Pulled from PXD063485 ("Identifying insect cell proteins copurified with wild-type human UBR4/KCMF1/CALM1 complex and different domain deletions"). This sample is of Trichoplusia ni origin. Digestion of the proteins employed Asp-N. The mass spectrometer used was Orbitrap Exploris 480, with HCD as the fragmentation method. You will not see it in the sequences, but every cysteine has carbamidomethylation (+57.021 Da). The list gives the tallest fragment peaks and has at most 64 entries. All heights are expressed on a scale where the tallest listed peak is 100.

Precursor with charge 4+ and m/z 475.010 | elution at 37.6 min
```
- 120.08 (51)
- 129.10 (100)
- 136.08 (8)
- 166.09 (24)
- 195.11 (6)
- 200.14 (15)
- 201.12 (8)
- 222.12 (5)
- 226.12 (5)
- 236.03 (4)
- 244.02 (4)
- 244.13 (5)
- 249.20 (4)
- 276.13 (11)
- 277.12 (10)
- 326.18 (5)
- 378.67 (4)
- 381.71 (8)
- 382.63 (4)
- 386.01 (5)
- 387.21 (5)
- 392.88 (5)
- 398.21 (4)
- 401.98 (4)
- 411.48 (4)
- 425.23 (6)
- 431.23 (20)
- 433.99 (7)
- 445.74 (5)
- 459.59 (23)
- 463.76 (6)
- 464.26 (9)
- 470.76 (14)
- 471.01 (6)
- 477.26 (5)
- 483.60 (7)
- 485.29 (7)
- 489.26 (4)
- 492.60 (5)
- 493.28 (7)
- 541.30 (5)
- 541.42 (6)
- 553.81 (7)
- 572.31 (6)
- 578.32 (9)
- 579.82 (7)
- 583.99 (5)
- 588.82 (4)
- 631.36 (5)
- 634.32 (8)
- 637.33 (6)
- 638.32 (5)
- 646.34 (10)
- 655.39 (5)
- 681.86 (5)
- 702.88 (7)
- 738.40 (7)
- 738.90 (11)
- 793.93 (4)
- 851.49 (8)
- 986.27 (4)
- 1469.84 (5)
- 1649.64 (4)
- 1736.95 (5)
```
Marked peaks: {"y1+": 166.09, "y4+": 493.28, "b5+": 634.32, "b6++": 381.71, "b7++": 445.74, "b8++": 489.26, "b10++": 588.82, "b10+++": 392.88, "b11++": 646.34, "b11+++": 431.23, "b12++": 702.88, "b13++": 738.40, "b13+++": 492.60, "y2-H2O+": 276.13, "y2-NH3+": 277.12, "b10-H2O++": 579.82, "b11-H2O++": 637.33, "b14-NH3++": 793.93, "precursor-NH3++++": 470.76, "F immonium": 120.08, "Y immonium": 136.08, "precursor-NH3++++ 13C": 471.01, "b13++ 13C": 738.90}
Proposed sequence: (+42.01)-GDKKYKQSKADIAKQF
Confidence: very strong
Modifications: acetylation on the N-terminus
Taxon: Trichoplusia ni